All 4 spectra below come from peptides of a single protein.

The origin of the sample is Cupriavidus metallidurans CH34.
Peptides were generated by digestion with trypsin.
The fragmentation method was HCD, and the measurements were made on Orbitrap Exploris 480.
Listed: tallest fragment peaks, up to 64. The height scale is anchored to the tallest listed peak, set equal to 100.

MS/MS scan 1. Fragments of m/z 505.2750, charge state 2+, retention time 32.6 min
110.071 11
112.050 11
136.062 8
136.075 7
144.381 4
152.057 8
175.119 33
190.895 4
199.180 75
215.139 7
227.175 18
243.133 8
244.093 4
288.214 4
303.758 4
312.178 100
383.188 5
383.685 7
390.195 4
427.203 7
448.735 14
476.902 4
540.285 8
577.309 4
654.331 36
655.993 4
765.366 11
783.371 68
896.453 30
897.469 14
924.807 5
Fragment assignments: imm(H) 110.071; y1 175.119; a2 199.180; internal LE-CO 215.139; b2 227.175; internal LE 243.133; internal EN 244.093; y2 312.178; y6-H2O^2 383.188; y3 427.203; y7^2 448.735; y4 540.285; y5 654.331; y6-H2O 765.366; y6 783.371; y7 896.453
ID: ILENLDHR (very high, 99%)

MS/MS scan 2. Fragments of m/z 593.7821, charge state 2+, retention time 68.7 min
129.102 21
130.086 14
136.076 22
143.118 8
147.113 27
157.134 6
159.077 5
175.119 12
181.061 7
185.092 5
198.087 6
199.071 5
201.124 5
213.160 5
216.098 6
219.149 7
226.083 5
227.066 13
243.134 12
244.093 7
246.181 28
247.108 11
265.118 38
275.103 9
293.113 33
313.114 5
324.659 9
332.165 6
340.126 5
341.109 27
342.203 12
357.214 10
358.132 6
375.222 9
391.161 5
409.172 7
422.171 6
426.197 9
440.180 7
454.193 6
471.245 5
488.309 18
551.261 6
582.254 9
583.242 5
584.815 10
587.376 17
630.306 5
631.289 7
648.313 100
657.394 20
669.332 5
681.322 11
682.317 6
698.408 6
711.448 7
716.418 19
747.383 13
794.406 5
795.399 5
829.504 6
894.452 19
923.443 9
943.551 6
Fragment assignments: imm(Y) 136.076; y1 175.119; a2 265.118; b2-H2O 275.103; b2 293.113; y6^2 324.659; b3-H2O 422.171; b3 440.180; y5 551.261; y6-H2O 630.306; y6-NH3 631.289; y6 648.313; y7 747.383; y8 894.452
ID: EYFVPSMSAR (very high, 99%)
Looks chimeric with: QDNLEVLEVK/2 at m/z 593.82, with y1 147.113; b2 244.093; y2 246.181; b3 358.132; y3 375.222; y4 488.309; y5 587.376; y6 716.418; y7 829.504; y8 943.551

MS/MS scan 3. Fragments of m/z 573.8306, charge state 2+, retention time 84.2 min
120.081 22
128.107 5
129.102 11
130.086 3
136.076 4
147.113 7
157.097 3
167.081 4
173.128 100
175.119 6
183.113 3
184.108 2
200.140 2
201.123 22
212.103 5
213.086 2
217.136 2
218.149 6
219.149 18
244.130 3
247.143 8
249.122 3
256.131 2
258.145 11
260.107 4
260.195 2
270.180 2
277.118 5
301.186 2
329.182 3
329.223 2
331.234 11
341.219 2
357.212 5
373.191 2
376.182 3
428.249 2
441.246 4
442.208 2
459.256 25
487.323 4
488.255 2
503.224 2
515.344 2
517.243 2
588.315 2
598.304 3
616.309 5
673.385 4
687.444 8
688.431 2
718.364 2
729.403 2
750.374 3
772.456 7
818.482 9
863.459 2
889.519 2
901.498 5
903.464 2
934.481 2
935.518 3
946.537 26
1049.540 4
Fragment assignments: y1-H2O 129.102; y1-NH3 130.086; y1 147.113; internal VG 157.097; a2 173.128; b2-H2O 183.113; y2-H2O 200.140; b2 201.123; y2 218.149; internal SGV 244.130; b3 258.145; internal GAM 260.107; internal GVI 270.180; a4 301.186; b4 329.182; y3 331.234; internal GVIA 341.219; internal LSGV 357.212; internal GAML 373.191; b5-H2O 442.208; y5 487.323; y7 687.444; y8 818.482; y9 889.519; y10 946.537
ID: TVGAMLSGVIAK (very high, 99%)
Looks chimeric with: VFEVTLPGTGK/2 at m/z 574.32, with b2 247.143; y5 459.256; y7 673.385; y8 772.456; y9 901.498

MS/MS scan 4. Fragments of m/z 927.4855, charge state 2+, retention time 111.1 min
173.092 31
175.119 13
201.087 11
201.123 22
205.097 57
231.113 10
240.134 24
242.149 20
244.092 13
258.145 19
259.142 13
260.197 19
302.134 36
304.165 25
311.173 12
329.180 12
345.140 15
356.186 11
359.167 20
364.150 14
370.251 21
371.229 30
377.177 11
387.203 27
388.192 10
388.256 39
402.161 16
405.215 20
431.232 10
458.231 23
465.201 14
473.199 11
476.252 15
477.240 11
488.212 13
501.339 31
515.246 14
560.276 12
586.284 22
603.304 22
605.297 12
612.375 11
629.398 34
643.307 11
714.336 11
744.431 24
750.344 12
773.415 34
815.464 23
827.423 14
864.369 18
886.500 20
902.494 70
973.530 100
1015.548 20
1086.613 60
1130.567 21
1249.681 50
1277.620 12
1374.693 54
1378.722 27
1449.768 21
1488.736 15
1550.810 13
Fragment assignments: internal TA 173.092; internal AE 201.087; internal VT 201.123; b2 205.097; internal GVT-H2O 240.134; internal QI 242.149; internal DQ 244.092; internal GVT 258.145; y2 260.197; internal TAE 302.134; b3 304.165; internal GVTA 329.180; internal ASAD 345.140; internal AEY 364.150; y3-NH3 371.229; b4-H2O 387.203; y3 388.256; internal SADQ 402.161; b4 405.215; internal TAEY 465.201; b5 476.252; y4 501.339; b6 605.297; y5-NH3 612.375; y5 629.398; y6 744.431; b7-H2O 750.344; y7 815.464; y8 902.494; y9 973.530; y10 1086.613; y11 1249.681; y12 1378.722; y13 1449.768; y14 1550.810
ID: FGVTAEYLASADQIQIK (very high, 99%)
Looks chimeric with: M(ox)SMNPFDEIAVEEAVR/2 at m/z 927.43, with y1 175.119; y7 773.415; y8 886.500; y9 1015.548; y10 1130.567; y12 1374.693; y13 1488.736

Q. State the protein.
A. Glutamate synthase [NADPH] large chain (gltB, Q1LI91).